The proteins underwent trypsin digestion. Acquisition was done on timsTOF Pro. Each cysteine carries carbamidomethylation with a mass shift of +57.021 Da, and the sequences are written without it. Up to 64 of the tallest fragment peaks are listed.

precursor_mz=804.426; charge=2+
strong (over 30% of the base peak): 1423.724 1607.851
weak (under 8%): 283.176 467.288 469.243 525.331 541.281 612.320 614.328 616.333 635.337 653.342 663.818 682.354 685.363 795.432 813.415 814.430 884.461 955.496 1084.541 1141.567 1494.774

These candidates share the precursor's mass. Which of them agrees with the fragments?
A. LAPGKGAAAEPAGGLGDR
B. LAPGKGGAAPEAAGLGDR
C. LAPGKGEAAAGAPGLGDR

Candidate C.

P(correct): 0.99
Annotation:
614.328 y6+
685.363 y7+
813.415 y9+
884.461 y10+
955.496 y11+
1084.541 y12+
1141.567 y13+
635.337 y14++
1423.724 y16+
1494.774 y17+
795.432 b9+
469.243 y11-H2O++
1607.851 parent+
283.176 int(PGK)